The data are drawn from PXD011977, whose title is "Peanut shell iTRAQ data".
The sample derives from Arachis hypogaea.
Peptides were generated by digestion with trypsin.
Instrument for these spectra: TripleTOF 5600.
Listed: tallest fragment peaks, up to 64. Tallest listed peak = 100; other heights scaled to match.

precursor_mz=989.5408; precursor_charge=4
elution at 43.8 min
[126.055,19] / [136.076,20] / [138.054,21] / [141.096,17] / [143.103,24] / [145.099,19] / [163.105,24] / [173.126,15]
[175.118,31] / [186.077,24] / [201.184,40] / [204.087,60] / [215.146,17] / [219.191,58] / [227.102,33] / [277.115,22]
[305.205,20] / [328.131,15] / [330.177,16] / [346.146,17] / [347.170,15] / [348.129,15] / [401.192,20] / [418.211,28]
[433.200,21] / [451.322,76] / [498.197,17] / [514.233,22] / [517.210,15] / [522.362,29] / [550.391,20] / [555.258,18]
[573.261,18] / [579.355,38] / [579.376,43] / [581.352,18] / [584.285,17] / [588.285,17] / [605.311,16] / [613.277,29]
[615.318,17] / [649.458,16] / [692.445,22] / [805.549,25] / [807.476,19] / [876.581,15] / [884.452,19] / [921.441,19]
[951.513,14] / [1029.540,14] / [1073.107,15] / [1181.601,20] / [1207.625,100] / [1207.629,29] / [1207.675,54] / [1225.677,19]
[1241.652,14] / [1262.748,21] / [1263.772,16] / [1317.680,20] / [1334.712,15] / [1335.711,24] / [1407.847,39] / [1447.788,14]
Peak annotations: 451.322 y1, 522.362 y2, 579.376 y3, 807.476 y5, 1207.629 y9, 1335.711 y10, 1262.748 b9, 1317.680 y10-H2O
Putative peptide: ITLSVTQSK(+304.21)PETGEVIGVFESIQPSDTDLGAK(+304.21) 60%